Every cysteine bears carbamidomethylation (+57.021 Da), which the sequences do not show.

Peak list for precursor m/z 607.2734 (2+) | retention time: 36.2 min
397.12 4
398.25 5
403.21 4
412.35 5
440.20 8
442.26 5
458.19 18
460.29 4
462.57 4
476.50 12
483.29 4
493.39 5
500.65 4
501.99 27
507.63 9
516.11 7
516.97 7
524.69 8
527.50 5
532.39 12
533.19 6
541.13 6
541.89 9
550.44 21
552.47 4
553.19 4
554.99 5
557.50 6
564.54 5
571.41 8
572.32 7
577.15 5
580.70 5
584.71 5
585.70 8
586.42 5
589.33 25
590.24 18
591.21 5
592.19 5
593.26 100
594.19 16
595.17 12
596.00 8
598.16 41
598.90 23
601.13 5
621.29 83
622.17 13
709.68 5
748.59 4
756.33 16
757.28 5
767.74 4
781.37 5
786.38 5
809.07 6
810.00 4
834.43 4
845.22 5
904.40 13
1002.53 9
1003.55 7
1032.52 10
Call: DDKVYPGEQY (85%)
Modifications: none | Formula: C54H76N12O20 | Monoisotopic mass: 1212.5299 Da | Mass error: +1.9 ppm | Backbone bonds with an ion: 4 of 9 | From protein: Ceruloplasmin (CP, P00450) | Protein positions: 146-155 | Organism: Homo sapiens | Observed mass: 1212.532 Da
Peak identities: y(5) = 593.26, y(6) +Y = 756.33, b(4) = 458.19, b(5) +Y = 621.29, b(8) +PGE = 904.40, b(9) +Q = 1032.52, b(4)-18 = 440.20, prec-18^2 = 598.16, y(5) M+1 = 594.19, b(5) M+1 = 622.17

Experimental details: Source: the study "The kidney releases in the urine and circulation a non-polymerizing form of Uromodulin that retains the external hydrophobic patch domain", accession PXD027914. The sample originates from Homo sapiens. Experimental condition: method: Orbitrap Fusion Lumos, chymotrypsin digest, CID. Protein digestion was performed with chymotrypsin. Fragmentation type: CID. Fragments were measured at unit resolution, so match them within 0.5 m/z.